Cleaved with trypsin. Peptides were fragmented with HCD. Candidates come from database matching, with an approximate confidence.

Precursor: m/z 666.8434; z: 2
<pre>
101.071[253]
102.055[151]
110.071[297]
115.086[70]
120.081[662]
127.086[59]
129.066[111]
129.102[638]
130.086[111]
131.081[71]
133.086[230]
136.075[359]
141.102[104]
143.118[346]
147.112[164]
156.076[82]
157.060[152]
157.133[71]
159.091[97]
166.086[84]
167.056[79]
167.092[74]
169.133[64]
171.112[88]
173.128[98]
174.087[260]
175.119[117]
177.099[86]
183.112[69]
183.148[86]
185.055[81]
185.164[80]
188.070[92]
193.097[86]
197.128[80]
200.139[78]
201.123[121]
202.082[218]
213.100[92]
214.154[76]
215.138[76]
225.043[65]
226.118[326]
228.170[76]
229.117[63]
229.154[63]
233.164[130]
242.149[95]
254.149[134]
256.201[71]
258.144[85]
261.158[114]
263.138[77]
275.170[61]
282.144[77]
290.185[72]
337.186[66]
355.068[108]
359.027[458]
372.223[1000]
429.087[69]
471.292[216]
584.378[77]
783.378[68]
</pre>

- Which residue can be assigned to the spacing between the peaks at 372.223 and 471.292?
  The spacing of 99.069 matches valine (V), whose residue mass is 99.068.

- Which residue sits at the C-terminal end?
  That is lysine (K).

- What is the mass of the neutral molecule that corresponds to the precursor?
  Neutral mass: 1331.672 Da; formula: (m/z − 1.00728) × 2.

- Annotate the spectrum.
  immonium Q 101.07 | immonium F 120.08 | y1-H2O 129.10 | y1-NH3 130.09 | y1 147.11 | a2 174.09 | b2-NH3 185.06 | b2 202.08 | y2-NH3 258.14 | y2 275.17 | y3 372.22 | y4 471.29 | y5 584.38

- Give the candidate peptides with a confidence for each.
  1. NSDGDFLIVPQK [secure, 99%]

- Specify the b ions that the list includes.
  b2.

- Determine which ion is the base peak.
  That peak, m/z 372.223, is y3: the last 3 residues (PQK), charge 1+.

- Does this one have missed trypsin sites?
  None present.